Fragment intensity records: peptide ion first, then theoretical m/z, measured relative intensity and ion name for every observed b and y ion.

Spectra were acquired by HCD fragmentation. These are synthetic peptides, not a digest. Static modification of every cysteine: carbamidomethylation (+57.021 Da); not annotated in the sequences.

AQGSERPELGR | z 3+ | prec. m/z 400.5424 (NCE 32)
175.119: 10 "y1"
200.103: 8 "b2"
232.140: 3 "y2"
286.164: 3 "y5++"
345.224: 9 "y3"
364.214: 11 "y6++"
428.735: 4 "y7++"
472.251: 9 "y8++"
474.267: 2 "y4"
500.762: 100 "y9++"
564.791: 7 "y10++"
571.320: 25 "y5"

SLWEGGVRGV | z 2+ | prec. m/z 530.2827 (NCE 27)
175.108: 2 "y2"
201.123: 23 "b2"
331.209: 5 "y3"
387.203: 17 "b3"
430.225: 62 "y8++"
486.767: 3 "y9++"
487.299: 12 "y5"
516.245: 9 "b4"
544.320: 100 "y6"
573.267: 1 "b5"
673.363: 78 "y7"
859.442: 65 "y8"
885.458: 2 "b8"

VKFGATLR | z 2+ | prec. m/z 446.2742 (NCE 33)
175.119: 17 "y1"
228.171: 7 "b2"
288.203: 2 "y2"
375.239: 4 "b3"
389.251: 2 "y3"
396.740: 14 "y7++"
460.288: 3 "y4"
517.309: 31 "y5"
664.378: 100 "y6"
792.473: 5 "y7"

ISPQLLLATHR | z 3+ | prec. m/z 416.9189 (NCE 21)
175.119: 2 "y1"
201.123: 21 "b2"
207.116: 1 "y3++"
242.635: 2 "y4++"
299.177: 2 "y5++"
312.178: 2 "y2"
412.261: 2 "y7++"
413.226: 6 "y3"
426.235: 2 "b4"
476.290: 3 "y8++"
484.263: 11 "y4"
524.817: 100 "y9++"
539.319: 5 "b5"
568.333: 31 "y10++"
597.347: 11 "y5"
652.403: 3 "b6"
710.431: 6 "y6"
823.515: 8 "y7"
951.573: 1 "y8"

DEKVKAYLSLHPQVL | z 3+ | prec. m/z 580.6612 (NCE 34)
132.102: 100 "y1"
231.170: 24 "y2"
245.077: 32 "b2"
336.190: 5 "b6++"
373.172: 14 "b3"
417.721: 12 "b7++"
456.282: 59 "y4"
472.240: 44 "b4"
474.263: 4 "b8++"
535.306: 12 "y9++"
574.322: 6 "b10++"
593.341: 10 "y5"
600.335: 11 "b5"
642.851: 66 "b11++"
671.372: 13 "b6"
684.406: 6 "y12++"
691.377: 14 "b12++"
706.425: 6 "y6"
748.453: 10 "y13++"
755.407: 59 "b13++"
793.457: 33 "y7"
804.941: 16 "b14++"
834.436: 10 "b7"
906.541: 18 "y8"
947.520: 8 "b8"
1034.552: 6 "b9"
1147.636: 20 "b10"
1284.695: 11 "b11"

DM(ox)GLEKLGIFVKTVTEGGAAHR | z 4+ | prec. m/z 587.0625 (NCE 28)
175.119: 5 "y1"
227.630: 5 "y4++"
256.140: 16 "y5++"
263.070: 21 "b2"
284.651: 32 "y6++"
312.178: 11 "y2"
320.091: 5 "b3"
349.172: 5 "y7++"
383.215: 21 "y3"
399.696: 5 "y8++"
433.175: 5 "b4"
454.252: 5 "y4"
458.249: 16 "y13+++"
499.754: 11 "y10++"
511.274: 16 "y5"
562.218: 5 "b5"
563.802: 21 "y11++"
568.295: 37 "y6"
595.344: 5 "y17+++"
613.336: 16 "y12++"
638.358: 16 "y18+++"
676.053: 5 "y19+++"
686.870: 37 "y13++"
695.060: 100 "y20+++"
697.338: 11 "y7"
743.412: 5 "y14++"
771.923: 11 "y15++"
798.385: 11 "y8"
860.418: 11 "b8"
946.495: 5 "b18++"
973.502: 5 "b9"

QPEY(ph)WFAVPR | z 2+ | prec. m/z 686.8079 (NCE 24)
175.119: 4 "y1"
226.119: 1 "b2"
272.172: 100 "y2"
371.240: 36 "y3"
442.277: 36 "y4"
574.252: 6 "y8++"
589.346: 35 "y5"
622.779: 9 "y9++"
775.425: 23 "y6"
1018.455: 7 "y7"
1147.497: 6 "y8"

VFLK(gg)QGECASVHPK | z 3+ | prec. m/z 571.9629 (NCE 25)
147.113: 2 "y1"
244.166: 16 "y2"
247.144: 34 "b2"
360.228: 5 "b3"
381.224: 6 "y3"
399.700: 8 "y7++"
458.748: 2 "b7++"
464.221: 2 "y8++"
480.293: 3 "y4"
492.732: 6 "y9++"
556.761: 7 "y10++"
567.325: 16 "y5"
574.282: 1 "b9++"
602.366: 4 "b4"
638.362: 16 "y6"
677.830: 38 "y11++"
730.425: 2 "b5"
734.372: 100 "y12++"
735.862: 9 "b12++"
798.393: 18 "y7"
807.906: 34 "y13++"
916.489: 4 "b7"
984.457: 10 "y9"
1112.515: 8 "y10"

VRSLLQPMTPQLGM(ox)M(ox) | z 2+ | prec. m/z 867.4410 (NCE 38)
166.053: 60 "y1"
256.177: 7 "b2"
313.089: 38 "y2"
343.209: 6 "b3"
370.110: 27 "y3"
397.748: 4 "b7++"
456.293: 9 "b4"
483.194: 19 "y4"
513.792: 2 "b9++"
562.318: 3 "b10++"
569.377: 29 "b5"
611.253: 2 "y5"
697.436: 100 "b6"
708.305: 24 "y6"
794.488: 4 "b7"
809.353: 2 "y7"
925.529: 14 "b8"
1026.576: 30 "b9"
1037.446: 2 "y9"
1251.688: 21 "b11"
1364.772: 6 "b12"
1421.793: 6 "b13"